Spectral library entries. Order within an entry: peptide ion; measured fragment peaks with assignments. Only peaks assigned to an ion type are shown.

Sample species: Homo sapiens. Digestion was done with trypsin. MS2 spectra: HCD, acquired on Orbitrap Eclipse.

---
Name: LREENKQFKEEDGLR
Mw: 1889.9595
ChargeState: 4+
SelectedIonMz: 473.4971
masses: [120.080, 175.118, 253.166, 270.192, 276.170, 288.202, 345.225, 376.706, 377.199, 399.235, 417.223, 423.719, 440.736, 441.230, 449.741, 455.237, 460.251, 468.996, 469.242, 469.492, 488.249, 497.254, 498.247, 500.283, 514.764, 516.251, 523.276, 528.278, 552.279, 552.774, 561.284, 571.286, 587.321, 589.295, 642.321, 700.328, 718.338, 770.417, 846.432, 993.499]
heights: [75, 254, 149, 119, 102, 88, 876, 81, 171, 129, 106, 209, 195, 287, 170, 146, 650, 188, 1000, 968, 76, 380, 71, 174, 112, 116, 188, 545, 470, 738, 140, 135, 110, 554, 536, 155, 716, 362, 181, 74]
assignment: ["imm(F)", "y1", "b2-NH3", "b2", "FK internal", "y2", "y3", "b6-H2O^2", "b6-NH3^2", "b3", "y10^3", "y7^2", "b7-H2O^2", "b7-NH3^2", "b7^2", "y11^3", "y4", "precursor-H2O^4", "precursor-NH3^4", "precursor-NH3^4 isotope", "y8-H2O^2", "y8^2", "y12^3", "a4", "b8-NH3^2", "b12^3", "b8^2", "b4", "y9-H2O^2", "y9-NH3^2", "y9^2", "y5-H2O", "b9^2", "y5", "b5", "y6-H2O", "y6", "b6", "y7", "y8"]
Reliability: 0.99